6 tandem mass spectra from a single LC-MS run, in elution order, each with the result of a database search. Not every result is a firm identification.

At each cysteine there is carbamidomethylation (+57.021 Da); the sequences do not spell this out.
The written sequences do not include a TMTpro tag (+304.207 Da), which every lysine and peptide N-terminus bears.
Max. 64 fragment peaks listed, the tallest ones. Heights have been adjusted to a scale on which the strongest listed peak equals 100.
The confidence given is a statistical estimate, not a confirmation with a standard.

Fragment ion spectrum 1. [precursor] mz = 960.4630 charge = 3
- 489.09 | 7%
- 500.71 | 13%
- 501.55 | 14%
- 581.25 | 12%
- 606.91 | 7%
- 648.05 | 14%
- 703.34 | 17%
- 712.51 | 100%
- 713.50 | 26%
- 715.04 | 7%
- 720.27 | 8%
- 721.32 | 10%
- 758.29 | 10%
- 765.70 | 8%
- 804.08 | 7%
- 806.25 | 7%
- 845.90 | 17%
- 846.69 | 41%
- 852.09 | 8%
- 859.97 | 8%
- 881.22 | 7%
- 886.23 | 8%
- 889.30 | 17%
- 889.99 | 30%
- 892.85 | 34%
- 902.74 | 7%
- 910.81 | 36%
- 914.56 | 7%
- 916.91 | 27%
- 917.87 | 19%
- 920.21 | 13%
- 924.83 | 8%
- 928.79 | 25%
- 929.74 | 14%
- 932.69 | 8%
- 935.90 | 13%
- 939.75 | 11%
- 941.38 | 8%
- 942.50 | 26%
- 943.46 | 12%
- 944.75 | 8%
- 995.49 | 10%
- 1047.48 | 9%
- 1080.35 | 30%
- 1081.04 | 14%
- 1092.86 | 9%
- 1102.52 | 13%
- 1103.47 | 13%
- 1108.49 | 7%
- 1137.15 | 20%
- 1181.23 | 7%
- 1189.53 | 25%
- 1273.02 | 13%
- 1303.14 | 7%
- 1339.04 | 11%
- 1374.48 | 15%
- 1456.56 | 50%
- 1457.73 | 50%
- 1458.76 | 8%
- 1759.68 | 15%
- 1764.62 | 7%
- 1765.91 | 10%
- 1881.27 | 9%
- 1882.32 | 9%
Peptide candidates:
- GTHN(+0.98)GNNPPTQPGLSPNGLNSGQMAN	35%
- something else	65%
Precursor neutral mass: 2878.367 Da
What each peak is:
b7²⁺ 500.71
y7-H2O or b11-H2O²⁺ 703.34
b11²⁺ 712.51
y7 721.32
b14²⁺ 845.90
b6 886.23
b15²⁺ 889.30
b19²⁺ or b8-NH3 1080.35
y11 1102.52
b20²⁺ 1137.15
y12 1189.53
b23²⁺ 1273.02
b24²⁺ 1339.04
b25²⁺ 1374.48
y15 1456.56
y15 13C 1457.73

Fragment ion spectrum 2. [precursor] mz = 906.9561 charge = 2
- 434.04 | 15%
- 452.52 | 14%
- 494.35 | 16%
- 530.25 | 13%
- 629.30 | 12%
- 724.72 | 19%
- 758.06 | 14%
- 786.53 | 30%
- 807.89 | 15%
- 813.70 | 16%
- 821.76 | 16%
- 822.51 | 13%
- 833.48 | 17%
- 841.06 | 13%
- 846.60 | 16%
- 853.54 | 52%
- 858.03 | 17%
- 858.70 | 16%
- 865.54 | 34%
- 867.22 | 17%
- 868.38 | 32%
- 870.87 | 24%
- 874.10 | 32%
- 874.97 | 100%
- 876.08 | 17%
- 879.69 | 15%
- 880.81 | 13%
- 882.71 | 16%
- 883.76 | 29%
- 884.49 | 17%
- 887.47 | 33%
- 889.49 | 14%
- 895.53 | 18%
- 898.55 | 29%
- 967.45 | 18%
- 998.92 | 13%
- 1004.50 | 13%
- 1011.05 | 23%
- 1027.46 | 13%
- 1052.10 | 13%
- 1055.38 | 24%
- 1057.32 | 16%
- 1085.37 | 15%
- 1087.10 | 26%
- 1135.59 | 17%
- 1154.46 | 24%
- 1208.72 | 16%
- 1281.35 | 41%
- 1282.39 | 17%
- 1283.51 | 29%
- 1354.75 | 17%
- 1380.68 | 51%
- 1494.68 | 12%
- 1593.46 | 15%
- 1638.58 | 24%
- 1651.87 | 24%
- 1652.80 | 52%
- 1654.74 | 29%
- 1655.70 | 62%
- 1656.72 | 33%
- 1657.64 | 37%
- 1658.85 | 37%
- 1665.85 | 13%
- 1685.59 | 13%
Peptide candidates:
- QNYS(+27.99)TEVEAAVNR	50%
- QNYST(+27.99)EVEAAVNR	30%
- something else	20%
Precursor neutral mass: 1811.898 Da
What each peak is (first sequence):
y5 or b2-NH3 530.25
y8 887.47
b6 1055.38
y10-H2O 1085.37
b7 1154.46
b8 1283.51
b9 1354.75
y12 1380.68
b12 1638.58

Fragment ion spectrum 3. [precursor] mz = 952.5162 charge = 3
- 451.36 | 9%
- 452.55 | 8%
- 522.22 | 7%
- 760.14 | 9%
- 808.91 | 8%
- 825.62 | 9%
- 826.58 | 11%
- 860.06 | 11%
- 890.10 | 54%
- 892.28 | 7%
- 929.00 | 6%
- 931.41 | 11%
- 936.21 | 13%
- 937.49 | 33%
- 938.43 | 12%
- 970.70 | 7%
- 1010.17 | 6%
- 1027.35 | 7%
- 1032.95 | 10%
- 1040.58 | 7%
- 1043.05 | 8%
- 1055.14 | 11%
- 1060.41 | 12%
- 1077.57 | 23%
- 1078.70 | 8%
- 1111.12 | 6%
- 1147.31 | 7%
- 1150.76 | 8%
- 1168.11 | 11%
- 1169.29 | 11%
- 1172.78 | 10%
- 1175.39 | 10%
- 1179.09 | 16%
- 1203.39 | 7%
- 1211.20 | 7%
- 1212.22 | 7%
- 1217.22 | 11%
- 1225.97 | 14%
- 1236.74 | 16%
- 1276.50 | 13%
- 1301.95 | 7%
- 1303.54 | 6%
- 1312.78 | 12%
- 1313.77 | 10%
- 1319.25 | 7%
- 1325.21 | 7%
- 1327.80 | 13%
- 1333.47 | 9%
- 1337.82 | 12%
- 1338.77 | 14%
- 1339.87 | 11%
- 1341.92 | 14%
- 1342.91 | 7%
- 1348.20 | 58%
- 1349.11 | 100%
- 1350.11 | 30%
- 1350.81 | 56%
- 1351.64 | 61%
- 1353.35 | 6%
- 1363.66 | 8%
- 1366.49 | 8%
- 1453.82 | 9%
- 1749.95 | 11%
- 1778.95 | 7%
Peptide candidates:
- TIT(+27.99)VSQDEGVRPSTTMQGLAK	50%
- T(+27.99)ITVSQDEGVRPSTTMQGLAK	25%
- TITVS(+27.99)QDEGVRPSTTMQGLAK	15%
- something else	10%
Precursor neutral mass: 2854.527 Da
What each peak is (first sequence):
y1 451.36
y2 522.22
b11²⁺ 760.14
b12²⁺ 808.91
y13²⁺ 825.62
y14²⁺ 890.10
y17²⁺ 1055.14
b7-NH3 1060.41
b7 1077.57
b7 13C 1078.70
b18²⁺ 1111.12
b20²⁺ 1203.39
y20²⁺ 1225.97
y10 1337.82
y14 1778.95

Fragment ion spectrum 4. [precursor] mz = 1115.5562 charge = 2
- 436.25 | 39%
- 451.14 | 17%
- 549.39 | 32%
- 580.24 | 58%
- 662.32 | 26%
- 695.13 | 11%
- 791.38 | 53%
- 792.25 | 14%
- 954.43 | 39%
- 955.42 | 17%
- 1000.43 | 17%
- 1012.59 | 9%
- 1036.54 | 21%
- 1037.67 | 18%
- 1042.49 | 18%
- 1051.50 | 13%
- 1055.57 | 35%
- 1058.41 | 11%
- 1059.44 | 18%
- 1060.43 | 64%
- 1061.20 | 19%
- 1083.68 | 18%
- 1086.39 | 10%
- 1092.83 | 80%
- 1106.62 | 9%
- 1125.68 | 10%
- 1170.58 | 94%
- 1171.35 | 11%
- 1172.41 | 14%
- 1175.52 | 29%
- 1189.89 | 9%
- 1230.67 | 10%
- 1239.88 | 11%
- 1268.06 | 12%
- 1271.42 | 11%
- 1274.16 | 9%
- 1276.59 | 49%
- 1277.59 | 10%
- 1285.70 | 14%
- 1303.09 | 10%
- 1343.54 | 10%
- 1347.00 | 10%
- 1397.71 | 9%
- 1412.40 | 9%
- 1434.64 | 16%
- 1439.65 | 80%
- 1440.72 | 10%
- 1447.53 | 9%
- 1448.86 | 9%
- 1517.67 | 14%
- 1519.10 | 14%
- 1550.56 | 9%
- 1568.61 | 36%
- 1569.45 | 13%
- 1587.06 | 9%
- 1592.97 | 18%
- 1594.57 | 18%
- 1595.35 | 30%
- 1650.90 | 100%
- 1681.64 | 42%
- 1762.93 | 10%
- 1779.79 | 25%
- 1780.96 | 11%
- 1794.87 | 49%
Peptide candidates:
- MLLEYTDS(+27.99)SYDEK	65%
- MLLEYTDSS(+27.99)YDEK	25%
Precursor neutral mass: 2229.098 Da
What each peak is (first sequence):
b1 436.25
y1 451.14
b2 549.39
y2 580.24
b3 662.32
y3 695.13
b4 791.38
b4 13C 792.25
b5 954.43
b5 13C 955.42
y6-H2O 1042.49
b6 1055.57
y6 1060.43
precursor-H2O²⁺ 1106.62
b7 1170.58
y7 1175.52
y8 1276.59
y8 13C 1277.59
b8 1285.70
y9 1439.65
y9 13C 1440.72
b10-H2O 1517.67
y10 1568.61
y10 13C 1569.45
b11 1650.90
y11 1681.64
b12 1779.79
b12 13C 1780.96
y12 1794.87

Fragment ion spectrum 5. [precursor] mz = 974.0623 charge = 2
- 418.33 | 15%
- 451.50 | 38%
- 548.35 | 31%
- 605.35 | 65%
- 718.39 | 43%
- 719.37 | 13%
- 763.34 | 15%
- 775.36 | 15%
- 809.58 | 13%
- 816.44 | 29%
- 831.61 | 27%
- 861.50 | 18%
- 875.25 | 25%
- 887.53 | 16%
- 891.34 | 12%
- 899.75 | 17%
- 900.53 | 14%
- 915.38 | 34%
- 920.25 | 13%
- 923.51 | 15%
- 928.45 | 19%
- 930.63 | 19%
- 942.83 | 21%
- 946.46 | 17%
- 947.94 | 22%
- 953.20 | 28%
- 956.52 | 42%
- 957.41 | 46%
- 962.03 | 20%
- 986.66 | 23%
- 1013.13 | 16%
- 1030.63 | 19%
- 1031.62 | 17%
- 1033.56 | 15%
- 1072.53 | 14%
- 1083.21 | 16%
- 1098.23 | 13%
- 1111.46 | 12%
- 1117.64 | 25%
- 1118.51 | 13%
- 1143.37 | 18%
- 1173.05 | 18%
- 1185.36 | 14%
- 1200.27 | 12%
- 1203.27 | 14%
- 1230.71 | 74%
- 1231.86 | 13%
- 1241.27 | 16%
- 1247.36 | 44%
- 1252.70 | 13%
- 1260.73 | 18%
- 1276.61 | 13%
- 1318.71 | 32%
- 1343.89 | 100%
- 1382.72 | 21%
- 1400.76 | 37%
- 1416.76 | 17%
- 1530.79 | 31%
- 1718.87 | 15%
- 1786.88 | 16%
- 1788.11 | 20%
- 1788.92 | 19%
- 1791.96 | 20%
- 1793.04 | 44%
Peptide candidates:
- LLVSSIGVVGTAEQNR	99%
PTMs: only the fixed ones; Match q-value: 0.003; Precursor neutral mass: 1946.110 Da; Order not fixed by the main ion series: V3-S4, S5-I6, G7-V9, T11-E13, Q14-R16
What each peak is:
b1 418.33
y6 718.39
y6 13C 719.37
y7 775.36
b6-H2O 899.75
b7-H2O or y9-NH3 956.52
y10 1030.63
y12 1230.71
y12 13C 1231.86
y14 1416.76
b13 1530.79

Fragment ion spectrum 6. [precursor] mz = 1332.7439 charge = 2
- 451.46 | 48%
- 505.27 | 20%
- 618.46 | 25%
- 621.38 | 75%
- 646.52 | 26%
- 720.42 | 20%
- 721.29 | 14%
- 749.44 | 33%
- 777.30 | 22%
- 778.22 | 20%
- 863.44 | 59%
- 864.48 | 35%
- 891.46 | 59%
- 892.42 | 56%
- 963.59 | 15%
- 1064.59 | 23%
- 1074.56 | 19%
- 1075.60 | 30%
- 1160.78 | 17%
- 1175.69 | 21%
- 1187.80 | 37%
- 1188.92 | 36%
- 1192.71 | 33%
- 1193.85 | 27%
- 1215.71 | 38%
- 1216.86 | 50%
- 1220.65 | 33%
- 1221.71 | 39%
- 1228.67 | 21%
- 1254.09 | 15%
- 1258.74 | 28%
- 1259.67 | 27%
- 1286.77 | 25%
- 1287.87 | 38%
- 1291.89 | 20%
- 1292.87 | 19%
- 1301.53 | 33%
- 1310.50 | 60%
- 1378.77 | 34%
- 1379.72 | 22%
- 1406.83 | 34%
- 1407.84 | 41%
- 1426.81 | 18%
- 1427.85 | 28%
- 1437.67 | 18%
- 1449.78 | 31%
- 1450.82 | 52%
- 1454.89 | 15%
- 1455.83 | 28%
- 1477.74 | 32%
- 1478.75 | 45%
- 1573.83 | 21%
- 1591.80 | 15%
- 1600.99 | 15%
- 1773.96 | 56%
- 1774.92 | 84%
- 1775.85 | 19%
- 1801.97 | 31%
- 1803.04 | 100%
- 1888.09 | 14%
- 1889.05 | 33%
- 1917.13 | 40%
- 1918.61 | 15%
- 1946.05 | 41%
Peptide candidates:
- TVLMNPNIAS(+27.99)VQTNEVGLK	80%
- T(+27.99)VLMNPNIASVQTNEVGLK	5%
- something else	15%
Precursor neutral mass: 2663.473 Da
What each peak is (first sequence):
y1 451.46
b2 505.27
b3 618.46
y3 621.38
y9²⁺ 646.52
y4 720.42
b4 749.44
b5 863.44
b5 13C 864.48
y6 963.59
y7 1064.59
b7 1074.56
y8-NH3 1175.69
b8 1187.80
y8 1192.71
y8 13C 1193.85
b9 1258.74
b9 13C 1259.67
y9 1291.89
y9 13C 1292.87
y10 1406.83
b11-H2O 1454.89
b11-NH3 1455.83
y11 1477.74
y12-NH3 1573.83
b12 1600.99
y14 1801.97

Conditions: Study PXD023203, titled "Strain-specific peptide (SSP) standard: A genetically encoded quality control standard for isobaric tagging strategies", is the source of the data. The sample was taken from Mus musculus. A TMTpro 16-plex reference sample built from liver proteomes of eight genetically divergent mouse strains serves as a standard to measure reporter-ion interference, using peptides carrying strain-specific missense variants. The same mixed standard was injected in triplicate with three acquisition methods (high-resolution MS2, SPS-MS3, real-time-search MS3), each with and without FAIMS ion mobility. The sample: material: liver; mixed channels: liver from 8 mouse strains (129S1/SvImJ, A/J, C57BL/6J, CAST/EiJ, NOD/ShiLtJ, NZO/HlLtJ, PWK/PhJ, WSB/EiJ). The digestion used trypsin. These are CID spectra acquired on Orbitrap Eclipse. Fragment m/z values are accurate only to about 0.5.